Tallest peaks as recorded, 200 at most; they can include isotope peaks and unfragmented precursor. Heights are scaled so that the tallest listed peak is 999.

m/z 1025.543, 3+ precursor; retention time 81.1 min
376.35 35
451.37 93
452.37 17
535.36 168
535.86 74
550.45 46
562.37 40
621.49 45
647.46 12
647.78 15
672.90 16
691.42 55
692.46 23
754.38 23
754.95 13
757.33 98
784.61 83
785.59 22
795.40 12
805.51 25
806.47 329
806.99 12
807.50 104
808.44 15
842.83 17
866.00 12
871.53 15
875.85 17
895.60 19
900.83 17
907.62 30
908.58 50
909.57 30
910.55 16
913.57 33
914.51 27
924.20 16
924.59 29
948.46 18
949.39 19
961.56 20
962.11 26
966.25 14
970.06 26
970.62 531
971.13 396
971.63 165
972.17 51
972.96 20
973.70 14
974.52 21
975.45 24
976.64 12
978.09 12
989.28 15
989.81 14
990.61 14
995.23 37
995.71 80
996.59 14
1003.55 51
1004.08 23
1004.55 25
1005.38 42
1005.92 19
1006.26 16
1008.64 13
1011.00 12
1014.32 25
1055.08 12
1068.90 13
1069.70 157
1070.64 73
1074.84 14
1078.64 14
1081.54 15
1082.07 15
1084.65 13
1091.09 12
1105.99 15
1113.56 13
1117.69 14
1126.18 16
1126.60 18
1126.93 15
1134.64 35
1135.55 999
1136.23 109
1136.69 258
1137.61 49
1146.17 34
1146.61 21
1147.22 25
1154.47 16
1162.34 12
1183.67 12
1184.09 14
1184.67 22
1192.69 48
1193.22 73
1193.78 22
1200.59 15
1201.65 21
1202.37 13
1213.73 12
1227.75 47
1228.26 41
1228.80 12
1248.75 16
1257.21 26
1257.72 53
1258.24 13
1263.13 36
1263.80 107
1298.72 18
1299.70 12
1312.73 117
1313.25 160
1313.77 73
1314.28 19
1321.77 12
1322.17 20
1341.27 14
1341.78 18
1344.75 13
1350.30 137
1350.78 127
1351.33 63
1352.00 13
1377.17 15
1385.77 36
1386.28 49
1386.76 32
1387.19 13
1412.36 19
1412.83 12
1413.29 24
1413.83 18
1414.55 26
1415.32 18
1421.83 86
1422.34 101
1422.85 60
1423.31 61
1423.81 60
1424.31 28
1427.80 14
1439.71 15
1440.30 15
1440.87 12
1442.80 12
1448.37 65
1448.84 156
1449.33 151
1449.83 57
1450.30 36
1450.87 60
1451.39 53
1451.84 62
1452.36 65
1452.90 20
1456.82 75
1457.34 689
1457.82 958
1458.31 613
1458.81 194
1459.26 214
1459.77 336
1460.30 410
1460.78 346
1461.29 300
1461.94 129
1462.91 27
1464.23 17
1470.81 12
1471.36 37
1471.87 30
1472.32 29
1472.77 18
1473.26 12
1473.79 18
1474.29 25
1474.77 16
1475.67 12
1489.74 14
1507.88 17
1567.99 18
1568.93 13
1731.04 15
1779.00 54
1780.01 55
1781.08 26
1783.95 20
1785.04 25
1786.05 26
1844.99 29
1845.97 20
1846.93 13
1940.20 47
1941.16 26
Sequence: (tmtpro)-AWEDTLDK(tmtpro)YC(cam)DREYAVK(tmtpro)
Est. probability: 99%
Next best: n/a
Modifications: a TMTpro tag on the N-terminus, a TMTpro tag on K8, carbamidomethylation on C10 and a TMTpro tag on K17 | Elemental formula: C119[13C]21H215N27[15N]6O41S | Theoretical neutral mass: 3073.6001 Da | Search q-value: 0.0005 | From protein: Extracellular matrix protein 1 (ECM1, A0A5K1UPK1) | Residues: 388-404 | Observed mass: 3073.607 Da
Ions assigned: b1 (376.35), y1 (451.37), y1 13C (452.37), y6^2 (535.36), y2 (550.45), b2 (562.37), y3 (621.49), b3 (691.42), b3 13C (692.46), y9^2 (754.38), y13^3 (757.33), y4 or b8^2 (784.61), b4 (806.47), b5 (907.62), y5 (913.57), y10^2 (970.62), y6 (1069.70), y6 13C (1070.64), b7 or y13^2 (1135.55), b13^2 (1146.17), y7 (1184.67), y14^2 (1192.69), b14^2 (1227.75), y15^2 (1257.21), b15^2 (1263.13), b16^2 (1312.73), y16^2 (1350.30), y10 (1940.20), y10 13C (1941.16)

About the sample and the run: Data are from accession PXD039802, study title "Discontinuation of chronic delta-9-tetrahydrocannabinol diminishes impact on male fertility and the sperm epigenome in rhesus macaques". This sample is of Macaca mulatta origin. Recorded for this sample: run type: fraction series; material: seminal fluid; mixed conditions: pre-THC, moderate THC, heavy THC and post-discontinuation samples plus pooled reference. Protein digestion was performed with trypsin. Mass spectrometer used: Orbitrap Fusion. The fragment scans are low resolution (about ±0.5 m/z).